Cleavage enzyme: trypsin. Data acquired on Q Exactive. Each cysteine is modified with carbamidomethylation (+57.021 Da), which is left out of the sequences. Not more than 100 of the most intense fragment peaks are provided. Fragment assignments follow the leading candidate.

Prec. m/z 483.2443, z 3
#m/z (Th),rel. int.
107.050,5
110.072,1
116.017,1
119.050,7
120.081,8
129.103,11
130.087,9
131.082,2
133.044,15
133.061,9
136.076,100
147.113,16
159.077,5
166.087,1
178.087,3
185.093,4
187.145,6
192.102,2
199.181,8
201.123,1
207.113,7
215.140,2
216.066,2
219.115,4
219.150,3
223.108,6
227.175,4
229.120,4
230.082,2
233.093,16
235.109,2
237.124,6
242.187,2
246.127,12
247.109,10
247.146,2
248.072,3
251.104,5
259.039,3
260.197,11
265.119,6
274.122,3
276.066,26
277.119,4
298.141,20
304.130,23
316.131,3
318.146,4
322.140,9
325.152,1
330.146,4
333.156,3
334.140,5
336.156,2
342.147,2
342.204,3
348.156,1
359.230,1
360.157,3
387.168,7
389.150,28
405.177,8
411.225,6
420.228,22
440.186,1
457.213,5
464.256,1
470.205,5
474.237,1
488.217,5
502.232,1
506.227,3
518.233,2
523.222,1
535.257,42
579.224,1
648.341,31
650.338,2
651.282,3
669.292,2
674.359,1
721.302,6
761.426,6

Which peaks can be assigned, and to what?
147.113 (y1) | 260.197 (y2) | 420.228 (y3) | 535.257 (y4) | 648.341 (y5) | 761.426 (y6) | 251.104 (b2) | 322.140 (b3) | 129.103 (y1-18) | 130.087 (y1-17) | 242.187 (y2-18) | 518.233 (y4-17) | 233.093 (b2-18) | 304.130 (b3-18) | 669.292 (b6-18) | 223.108 (a2) | 131.082 (internal-SA-28) | 159.077 (internal-SA) | 187.145 (internal-TL-28) | 199.181 (internal-LI-28) | 201.123 (internal-ID-28) | 207.113 (internal-AY-28) | 215.140 (internal-TL) | 227.175 (internal-LI) | 229.120 (internal-ID) | 235.109 (internal-AY) | 237.124 (internal-YT-28) | 246.127 (internal-CI-28) | 247.109 (internal-YT-18) | 248.072 (internal-DC-28) | 265.119 (internal-YT) | 274.122 (internal-CI) | 276.066 (internal-DC) | 318.146 (internal-AYT-18) | 336.156 (internal-AYT) | 342.204 (internal-LID) | 389.150 (internal-IDC) | 502.232 (internal-LIDC) | 133.044 (imm(C(cam))) | 136.076 (imm(Y))

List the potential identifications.
YSAYTTLIDCIK
Confidence: 99%

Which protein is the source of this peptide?
Selenium metabolism protein SsnA (HMPREF9195_02063, A0AA87NQC9, Treponema medium), residues 108 to 119.